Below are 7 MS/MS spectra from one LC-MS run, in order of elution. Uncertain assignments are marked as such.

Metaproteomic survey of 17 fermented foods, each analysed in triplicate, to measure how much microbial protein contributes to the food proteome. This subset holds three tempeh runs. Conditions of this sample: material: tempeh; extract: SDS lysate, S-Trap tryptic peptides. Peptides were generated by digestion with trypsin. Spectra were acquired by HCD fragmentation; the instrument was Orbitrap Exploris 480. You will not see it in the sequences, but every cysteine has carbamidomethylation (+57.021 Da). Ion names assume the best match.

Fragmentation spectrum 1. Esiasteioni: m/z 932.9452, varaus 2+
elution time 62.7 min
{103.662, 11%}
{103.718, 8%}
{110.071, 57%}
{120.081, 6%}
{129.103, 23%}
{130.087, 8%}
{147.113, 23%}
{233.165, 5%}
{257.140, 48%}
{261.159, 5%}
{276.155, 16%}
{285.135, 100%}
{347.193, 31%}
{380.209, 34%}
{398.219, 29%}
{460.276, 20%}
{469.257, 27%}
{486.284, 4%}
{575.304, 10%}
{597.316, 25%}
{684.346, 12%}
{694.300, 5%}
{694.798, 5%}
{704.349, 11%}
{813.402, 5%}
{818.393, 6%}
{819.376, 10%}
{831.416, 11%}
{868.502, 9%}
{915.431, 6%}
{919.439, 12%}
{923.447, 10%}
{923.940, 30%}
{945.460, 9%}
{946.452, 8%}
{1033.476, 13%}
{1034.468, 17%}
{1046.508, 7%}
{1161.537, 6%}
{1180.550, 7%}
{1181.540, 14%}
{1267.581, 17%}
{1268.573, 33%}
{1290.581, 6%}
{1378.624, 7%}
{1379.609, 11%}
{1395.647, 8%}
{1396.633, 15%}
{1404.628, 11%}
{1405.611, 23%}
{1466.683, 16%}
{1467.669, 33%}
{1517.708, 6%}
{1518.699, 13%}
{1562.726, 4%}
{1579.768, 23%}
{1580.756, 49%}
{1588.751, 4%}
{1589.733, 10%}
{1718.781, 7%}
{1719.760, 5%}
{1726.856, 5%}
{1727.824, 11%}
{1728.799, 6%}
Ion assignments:
  147.113 y(1) +K
  276.155 y(2) +E
  347.193 y(3) +A
  460.276 y(4) +I
  575.304 y(5) +D
  704.349 y(6) +E
  819.376 y(7) +N(deam)
  1034.468 y(9) +NT
  1181.540 y(10) +F
  1268.573 y(11) +S
  1396.633 y(12) +Q
  1467.669 y(13) +A
  1580.756 y(14) +L
  1727.824 y(15) +F
  285.135 b(2) +HF
  398.219 b(3) +L
  469.257 b(4) +A
  597.316 b(5) +Q
  684.346 b(6) +S
  831.416 b(7) +F
  945.460 b(8) +N
  1046.508 b(9) +T
  1161.537 b(10) +N(deam)
  1290.581 b(11) +E
  1405.611 b(12) +D
  1518.699 b(13) +I
  1589.733 b(14) +A
  1718.781 b(15) +E
  129.103 y(1)-H2O
  130.087 y(1)-NH3
  1378.624 y(12)-H2O
  1379.609 y(12)-NH3
  1562.726 y(14)-H2O
  380.209 b(3)-H2O
  813.402 b(7)-H2O
  694.300 b(12)-H2O^2
  694.798 b(12)-NH3^2
  257.140 a(2)
  923.940 prec-H2O^2
  233.165 FL-CO internal
  261.159 FL internal
  110.071 imm(H)
  120.081 imm(F)
What it could be:
1. HFLAQSFNTN(deam)EDIAEK (prob. 70%)
2. HFLAQSFN(deam)TNEDIAEK (prob. 30%)
The site of the modification is ambiguous.

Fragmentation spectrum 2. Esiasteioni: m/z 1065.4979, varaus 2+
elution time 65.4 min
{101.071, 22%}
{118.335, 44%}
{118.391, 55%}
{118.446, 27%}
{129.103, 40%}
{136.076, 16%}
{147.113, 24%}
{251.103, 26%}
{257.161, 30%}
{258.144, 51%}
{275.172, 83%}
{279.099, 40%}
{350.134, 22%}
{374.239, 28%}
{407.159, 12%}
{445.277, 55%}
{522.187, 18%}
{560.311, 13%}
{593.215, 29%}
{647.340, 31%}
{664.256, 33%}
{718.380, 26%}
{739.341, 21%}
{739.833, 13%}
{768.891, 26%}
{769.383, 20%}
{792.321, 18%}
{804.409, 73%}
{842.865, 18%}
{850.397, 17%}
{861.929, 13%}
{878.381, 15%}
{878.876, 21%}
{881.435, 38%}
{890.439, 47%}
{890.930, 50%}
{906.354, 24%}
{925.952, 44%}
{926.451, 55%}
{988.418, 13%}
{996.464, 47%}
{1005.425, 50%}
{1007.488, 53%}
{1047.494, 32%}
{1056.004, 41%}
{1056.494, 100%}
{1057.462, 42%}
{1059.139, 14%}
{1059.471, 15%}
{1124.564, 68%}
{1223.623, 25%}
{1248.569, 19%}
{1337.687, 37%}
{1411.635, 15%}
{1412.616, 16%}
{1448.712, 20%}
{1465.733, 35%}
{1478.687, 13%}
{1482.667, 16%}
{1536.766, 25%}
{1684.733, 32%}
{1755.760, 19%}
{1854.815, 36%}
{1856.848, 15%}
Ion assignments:
  147.113 y(1) +K
  275.172 y(2) +Q
  374.239 y(3) +V
  445.277 y(4) +A
  560.311 y(5) +D
  647.340 y(6) +S
  718.380 y(7) +A
  881.435 y(8) +Y
  996.464 y(9) +D
  1124.564 y(10) +K
  1223.623 y(11) +V
  1337.687 y(12) +N
  1465.733 y(13) +Q
  1536.766 y(14) +A
  768.891 y(14)^2
  804.409 y(15)^2 +A
  861.929 y(16)^2 +D
  890.439 y(17)^2 +G
  925.952 y(18)^2 +A
  1007.488 y(19)^2 +Y
  279.099 b(2) +DY
  350.134 b(3) +A
  407.159 b(4) +G
  522.187 b(5) +D
  593.215 b(6) +A
  664.256 b(7) +A
  792.321 b(8) +Q
  906.354 b(9) +N
  1005.425 b(10) +V
  1248.569 b(12) +KD
  1411.635 b(13) +Y
  1482.667 b(14) +A
  1684.733 b(16) +SD
  842.865 b(16)^2
  1755.760 b(17) +A
  878.381 b(17)^2
  1854.815 b(18) +V
  129.103 y(1)-H2O
  257.161 y(2)-H2O
  258.144 y(2)-NH3
  1448.712 y(13)-NH3
  988.418 b(10)-NH3
  251.103 a(2)
  1056.004 prec-H2O^2
  1056.494 prec-NH3^2
  101.071 imm(Q)
  136.076 imm(Y)
  878.876 b(17)^2 isotope
  926.451 y(18)^2 isotope
What it could be:
1. DYAGDAAQNVKDYASDAVQK with an M+1 precursor (prob. 99%)
PTMs: none; Intensity explained: 81%; Residues the ladder does not order: none

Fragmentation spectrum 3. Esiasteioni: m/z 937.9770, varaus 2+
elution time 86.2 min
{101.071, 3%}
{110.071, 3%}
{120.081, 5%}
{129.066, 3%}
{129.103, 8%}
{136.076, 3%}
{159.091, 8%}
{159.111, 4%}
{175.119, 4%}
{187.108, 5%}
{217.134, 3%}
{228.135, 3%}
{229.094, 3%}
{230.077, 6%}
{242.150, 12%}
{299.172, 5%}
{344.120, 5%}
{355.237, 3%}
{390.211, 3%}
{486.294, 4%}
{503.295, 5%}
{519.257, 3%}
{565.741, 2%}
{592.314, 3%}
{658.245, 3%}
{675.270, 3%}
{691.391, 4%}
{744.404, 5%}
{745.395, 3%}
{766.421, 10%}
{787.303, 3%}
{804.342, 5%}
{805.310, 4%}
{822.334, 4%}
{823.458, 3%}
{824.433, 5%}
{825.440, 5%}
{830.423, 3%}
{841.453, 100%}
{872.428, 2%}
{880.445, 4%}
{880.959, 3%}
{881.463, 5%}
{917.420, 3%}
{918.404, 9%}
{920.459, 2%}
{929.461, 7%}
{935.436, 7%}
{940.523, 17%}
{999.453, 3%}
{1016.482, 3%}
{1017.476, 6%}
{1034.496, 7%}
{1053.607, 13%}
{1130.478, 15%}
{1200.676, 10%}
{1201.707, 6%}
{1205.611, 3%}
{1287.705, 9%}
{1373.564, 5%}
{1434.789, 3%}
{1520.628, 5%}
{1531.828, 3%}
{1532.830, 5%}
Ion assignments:
  175.119 y(1) +R
  390.211 y(3) +SQ
  519.257 y(4) +E
  744.404 y(6) +PK
  841.453 y(7) +P
  940.523 y(8) +V
  1053.607 y(9) +L
  1200.676 y(10) +F
  1287.705 y(11) +S
  1434.789 y(12) +F
  1531.828 y(13) +P
  766.421 y(13)^2
  880.959 y(15)^2 +N(deam)N
  230.077 b(2) +NN(deam)
  344.120 b(3) +N
  675.270 b(6) +PFS
  822.334 b(7) +F
  935.436 b(8) +L
  1034.496 b(9) +V
  824.433 y(7)-NH3
  658.245 b(6)-NH3
  804.342 b(7)-H2O
  805.310 b(7)-NH3
  917.420 b(8)-H2O
  918.404 b(8)-NH3
  1016.482 b(9)-H2O
  1017.476 b(9)-NH3
  929.461 prec-NH3^2
  592.314 PFSFL internal
  101.071 imm(Q)
  120.081 imm(F)
  825.440 y(7)-NH3 isotope
  881.463 y(15)^2 isotope
  1532.830 y(13) isotope
What it could be:
1. NN(deam)NPFSFLVPPKESQR (prob. 80%)
2. NNN(deam)PFSFLVPPKESQR (prob. 10%)
3. N(deam)NNPFSFLVPPKESQR (prob. 10%)
The site of the modification is ambiguous.

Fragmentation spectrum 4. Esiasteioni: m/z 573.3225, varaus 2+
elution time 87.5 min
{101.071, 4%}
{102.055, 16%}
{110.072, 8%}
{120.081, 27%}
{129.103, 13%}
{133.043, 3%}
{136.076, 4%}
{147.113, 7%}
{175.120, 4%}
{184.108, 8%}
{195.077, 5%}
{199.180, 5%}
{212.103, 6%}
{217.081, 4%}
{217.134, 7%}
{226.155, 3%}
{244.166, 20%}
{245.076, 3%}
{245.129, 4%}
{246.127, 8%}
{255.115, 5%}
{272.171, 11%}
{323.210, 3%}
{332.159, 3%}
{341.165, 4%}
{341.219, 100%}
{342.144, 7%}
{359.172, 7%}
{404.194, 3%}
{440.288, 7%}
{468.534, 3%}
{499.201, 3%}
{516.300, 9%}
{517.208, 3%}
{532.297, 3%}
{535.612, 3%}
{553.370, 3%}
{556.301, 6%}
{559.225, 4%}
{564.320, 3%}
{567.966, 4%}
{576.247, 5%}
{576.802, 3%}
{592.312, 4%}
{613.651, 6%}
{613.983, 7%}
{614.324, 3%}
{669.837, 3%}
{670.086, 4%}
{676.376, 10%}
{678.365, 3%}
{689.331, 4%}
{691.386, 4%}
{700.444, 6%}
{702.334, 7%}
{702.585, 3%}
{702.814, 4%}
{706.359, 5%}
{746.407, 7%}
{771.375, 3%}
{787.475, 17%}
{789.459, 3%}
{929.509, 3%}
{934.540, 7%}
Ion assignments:
  147.113 y(1) +K
  244.166 y(2) +P
  341.219 y(3) +P
  440.288 y(4) +V
  553.370 y(5) +L
  700.444 y(6) +F
  787.475 y(7) +S
  934.540 y(8) +F
  516.300 y(9)^2 +P
  212.103 b(2) +NP
  359.172 b(3) +F
  706.359 b(6) +SFL
  129.103 y(1)-H2O
  226.155 y(2)-H2O
  323.210 y(3)-H2O
  195.077 b(2)-NH3
  341.165 b(3)-H2O
  342.144 b(3)-NH3
  576.247 b(5)-NH3
  689.331 b(6)-NH3
  184.108 a(2)
  678.365 a(6)
  564.320 prec-H2O^2
  217.134 PF-CO internal
  245.129 PF internal
  332.159 PFS internal
  592.312 PFSFL internal
  691.386 PFSFLV internal
  120.081 imm(F)
What it could be:
1. NPFSFLVPPK (prob. 99%)
PTMs: none; Mass error: +2.1 ppm; Intensity explained: 63%; Residues the ladder does not order: none

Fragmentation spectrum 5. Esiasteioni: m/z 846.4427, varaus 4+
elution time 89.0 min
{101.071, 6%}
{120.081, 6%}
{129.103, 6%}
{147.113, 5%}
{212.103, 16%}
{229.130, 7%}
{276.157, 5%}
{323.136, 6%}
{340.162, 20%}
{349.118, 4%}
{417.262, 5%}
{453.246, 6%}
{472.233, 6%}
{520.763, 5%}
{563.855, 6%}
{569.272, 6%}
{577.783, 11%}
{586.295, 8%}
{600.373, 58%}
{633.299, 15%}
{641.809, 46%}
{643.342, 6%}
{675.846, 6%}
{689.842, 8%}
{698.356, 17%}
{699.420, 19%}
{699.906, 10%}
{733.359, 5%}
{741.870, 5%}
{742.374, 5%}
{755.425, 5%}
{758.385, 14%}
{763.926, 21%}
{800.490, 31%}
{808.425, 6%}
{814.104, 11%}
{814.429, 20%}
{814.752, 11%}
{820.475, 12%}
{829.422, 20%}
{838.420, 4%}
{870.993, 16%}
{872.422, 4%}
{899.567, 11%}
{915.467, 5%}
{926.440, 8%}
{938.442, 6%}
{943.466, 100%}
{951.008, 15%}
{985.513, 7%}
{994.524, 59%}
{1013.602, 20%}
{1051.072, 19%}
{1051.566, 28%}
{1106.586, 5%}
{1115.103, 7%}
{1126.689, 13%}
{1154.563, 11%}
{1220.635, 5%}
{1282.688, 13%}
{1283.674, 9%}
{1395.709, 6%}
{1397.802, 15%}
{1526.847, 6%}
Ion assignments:
  147.113 y(1) +K
  276.157 y(2) +E
  600.373 y(5) +PKV
  800.490 y(7) +TV
  1013.602 y(9) +NV
  1126.689 y(10) +L
  1397.802 y(13) +N(deam)GV
  1526.847 y(14) +E
  763.926 y(14)^2
  820.475 y(15)^2 +L
  870.993 y(16)^2 +T
  951.008 y(17)^2 +C
  994.524 y(18)^2 +S
  1051.072 y(19)^2 +I
  1115.103 y(20)^2 +Q
  1220.635 y(22)^2 +PN
  814.104 y(22)^3
  742.374 y(27)^4
  417.262 b(3) +FRL
  758.385 b(6) +PED
  829.422 b(7) +A
  943.466 b(8) +N
  472.233 b(8)^2
  520.763 b(9)^2 +P
  1154.563 b(10) +N
  577.783 b(10)^2
  641.809 b(11)^2 +Q
  1395.709 b(12) +I
  698.356 b(12)^2
  741.870 b(13)^2 +S
  129.103 y(1)-H2O
  985.513 y(18)-H2O^2
  1106.586 y(20)-NH3^2
  926.440 b(8)-NH3
  569.272 b(10)-NH3^2
  633.299 b(11)-NH3^2
  689.842 b(12)-NH3^2
  733.359 b(13)-NH3^2
  915.467 a(8)
  212.103 NP internal
  340.162 PNQ internal
  349.118 SCT internal
  453.246 PNQI internal
  101.071 imm(Q)
  120.081 imm(F)
  1051.566 y(19)^2 isotope
What it could be:
1. FRLPEDANPNQISCTLEN(deam)GVLNVTVPKVEK (prob. 95%)
PTMs: deamidation on N18; Mass error: +5.3 ppm; Intensity explained: 82%; Residues the ladder does not order: F1-L3, P4-D6, N18-V20, N22-V23, T24-V25, P26-V28

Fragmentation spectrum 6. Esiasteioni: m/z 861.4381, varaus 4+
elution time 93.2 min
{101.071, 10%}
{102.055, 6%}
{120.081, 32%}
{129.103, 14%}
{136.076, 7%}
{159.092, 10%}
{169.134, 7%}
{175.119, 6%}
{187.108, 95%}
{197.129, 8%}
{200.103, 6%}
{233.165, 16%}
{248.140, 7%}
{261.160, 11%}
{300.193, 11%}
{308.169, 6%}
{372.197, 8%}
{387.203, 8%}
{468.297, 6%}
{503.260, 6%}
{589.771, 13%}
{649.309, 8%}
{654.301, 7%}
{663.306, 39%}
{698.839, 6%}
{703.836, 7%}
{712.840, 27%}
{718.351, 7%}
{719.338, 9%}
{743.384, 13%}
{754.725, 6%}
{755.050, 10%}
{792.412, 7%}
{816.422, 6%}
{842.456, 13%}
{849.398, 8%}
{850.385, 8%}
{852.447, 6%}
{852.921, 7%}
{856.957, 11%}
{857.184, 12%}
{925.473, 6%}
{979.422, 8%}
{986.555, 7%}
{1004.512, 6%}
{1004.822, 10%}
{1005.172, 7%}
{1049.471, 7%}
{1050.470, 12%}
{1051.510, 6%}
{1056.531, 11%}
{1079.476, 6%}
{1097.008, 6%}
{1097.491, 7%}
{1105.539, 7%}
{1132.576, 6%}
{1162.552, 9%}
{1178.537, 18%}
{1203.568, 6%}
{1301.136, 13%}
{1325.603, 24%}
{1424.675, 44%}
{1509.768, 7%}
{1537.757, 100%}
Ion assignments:
  175.119 y(1) +R
  503.260 y(5)
  719.338 y(7) +TN(deam)
  850.385 y(8) +M
  979.422 y(9) +E
  1050.470 y(10) +A
  1105.539 y(20)^2
  1004.512 y(27)^3
  1056.531 y(29)^3 +GV
  743.384 b(13)^2
  372.197 y(3)-NH3
  1097.008 y(20)-NH3^2
  857.184 prec-NH3^4
  101.071 imm(Q)
  102.055 imm(E)
  120.081 imm(F)
What it could be:
1. KFGVTDFVNPKDHNKPVQEVIAEMTN(deam)GGVDR (prob. 40%)
2. something else (prob. 60%)

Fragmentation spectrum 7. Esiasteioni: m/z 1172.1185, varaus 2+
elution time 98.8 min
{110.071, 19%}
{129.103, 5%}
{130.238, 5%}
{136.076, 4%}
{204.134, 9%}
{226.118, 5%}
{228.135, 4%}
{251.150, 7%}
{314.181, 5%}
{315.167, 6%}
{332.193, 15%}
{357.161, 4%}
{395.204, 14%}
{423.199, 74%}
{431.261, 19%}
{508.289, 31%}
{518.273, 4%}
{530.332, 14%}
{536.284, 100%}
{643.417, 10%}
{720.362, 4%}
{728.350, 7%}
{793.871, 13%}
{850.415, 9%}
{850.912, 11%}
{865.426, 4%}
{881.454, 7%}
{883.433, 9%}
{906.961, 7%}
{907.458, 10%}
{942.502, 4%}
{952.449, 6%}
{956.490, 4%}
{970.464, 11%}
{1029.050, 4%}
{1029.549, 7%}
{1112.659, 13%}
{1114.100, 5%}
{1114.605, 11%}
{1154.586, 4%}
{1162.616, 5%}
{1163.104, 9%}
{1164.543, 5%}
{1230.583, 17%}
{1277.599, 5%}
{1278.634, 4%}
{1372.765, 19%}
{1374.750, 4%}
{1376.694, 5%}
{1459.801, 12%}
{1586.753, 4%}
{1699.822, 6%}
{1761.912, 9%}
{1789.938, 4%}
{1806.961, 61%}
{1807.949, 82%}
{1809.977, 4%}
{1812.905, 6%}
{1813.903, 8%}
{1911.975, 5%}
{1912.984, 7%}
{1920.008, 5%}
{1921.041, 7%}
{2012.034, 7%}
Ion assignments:
  204.134 y(2) +GK
  332.193 y(3) +Q
  431.261 y(4) +V
  530.332 y(5) +V
  643.417 y(6) +I
  1112.659 y(10)
  1372.765 y(12) +PY
  1459.801 y(13) +S
  1806.961 y(16) +PSY
  1029.050 y(18)^2 +HL
  1114.100 y(20)^2 +GL
  423.199 b(4)
  536.284 b(5) +L
  720.362 b(7) +PS
  883.433 b(8) +Y
  970.464 b(9) +S
  1230.583 b(11) +PY
  728.350 b(13)^2 +PQ
  1586.753 b(14) +M
  793.871 b(14)^2
  1699.822 b(15) +I
  850.415 b(15)^2
  1812.905 b(16) +I
  906.961 b(16)^2
  1911.975 b(17) +V
  956.490 b(17)^2
  129.103 y(1)-H2O
  314.181 y(3)-H2O
  315.167 y(3)-NH3
  1789.938 y(16)-NH3
  518.273 b(5)-H2O
  865.426 b(8)-H2O
  952.449 b(9)-H2O
  395.204 a(4)
  508.289 a(5)
  1162.616 prec-H2O^2
  1163.104 prec-NH3^2
  226.118 PQ internal
  228.135 VQ internal
  251.150 LH internal
  357.161 PQM internal
  110.071 imm(H)
  136.076 imm(Y)
  850.912 b(15)^2 isotope
  907.458 b(16)^2 isotope
  1029.549 y(18)^2 isotope
  1114.605 y(20)^2 isotope
  1813.903 b(16) isotope
  1912.984 b(17) isotope
What it could be:
1. N(deam)GLHLPSYSPYPQMIIVVQGK with an M+1 precursor (prob. 90%)
PTMs: deamidation on N1; Intensity explained: 80%; Residues the ladder does not order: G2-L3, P6-S7, P10-Y11, P12-Q13, G20-K21